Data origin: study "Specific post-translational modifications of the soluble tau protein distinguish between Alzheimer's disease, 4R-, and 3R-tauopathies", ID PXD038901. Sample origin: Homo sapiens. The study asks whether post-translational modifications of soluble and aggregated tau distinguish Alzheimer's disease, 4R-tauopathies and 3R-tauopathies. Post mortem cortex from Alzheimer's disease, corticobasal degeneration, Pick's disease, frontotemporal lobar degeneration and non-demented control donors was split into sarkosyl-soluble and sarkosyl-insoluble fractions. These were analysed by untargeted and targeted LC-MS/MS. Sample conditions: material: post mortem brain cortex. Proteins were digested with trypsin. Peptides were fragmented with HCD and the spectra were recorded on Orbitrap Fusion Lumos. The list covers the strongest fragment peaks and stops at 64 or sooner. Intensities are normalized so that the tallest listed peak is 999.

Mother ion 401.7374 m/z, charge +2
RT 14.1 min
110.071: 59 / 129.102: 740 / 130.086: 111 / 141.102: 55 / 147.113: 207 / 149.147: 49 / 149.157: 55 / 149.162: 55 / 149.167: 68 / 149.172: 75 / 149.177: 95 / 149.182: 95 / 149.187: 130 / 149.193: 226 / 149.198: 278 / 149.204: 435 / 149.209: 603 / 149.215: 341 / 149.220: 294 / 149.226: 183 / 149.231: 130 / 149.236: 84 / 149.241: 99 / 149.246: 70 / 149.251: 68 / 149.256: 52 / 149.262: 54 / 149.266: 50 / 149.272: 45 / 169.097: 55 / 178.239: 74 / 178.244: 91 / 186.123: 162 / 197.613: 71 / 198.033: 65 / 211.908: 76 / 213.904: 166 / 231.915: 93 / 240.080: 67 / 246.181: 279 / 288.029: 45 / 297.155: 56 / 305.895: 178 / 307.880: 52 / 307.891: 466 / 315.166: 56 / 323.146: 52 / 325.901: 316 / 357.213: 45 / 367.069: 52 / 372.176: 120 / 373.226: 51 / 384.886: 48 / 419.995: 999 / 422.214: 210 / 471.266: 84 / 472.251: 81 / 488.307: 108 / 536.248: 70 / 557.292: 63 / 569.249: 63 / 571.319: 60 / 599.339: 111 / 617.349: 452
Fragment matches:
- y1-H2O, 129.102
- y1-NH3, 130.086
- y1, 147.113
- b2-NH3, 169.097
- b2, 186.123
- y2, 246.181
- b3-H2O, 297.155
- b3, 315.166
- y3-H2O, 357.213
- y6(2+), 373.226
- y4, 488.307
- b5, 557.292
- y5-H2O, 599.339
- y5, 617.349
ID: GKELEVK (confidence 99%)
Formula: C35H63N9O12
Calculated monoisotopic mass: 801.4596 Da
Matched intensity: 25%
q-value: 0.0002
Observed mass: 801.460 Da
Order not shown by the fragments: L4-E5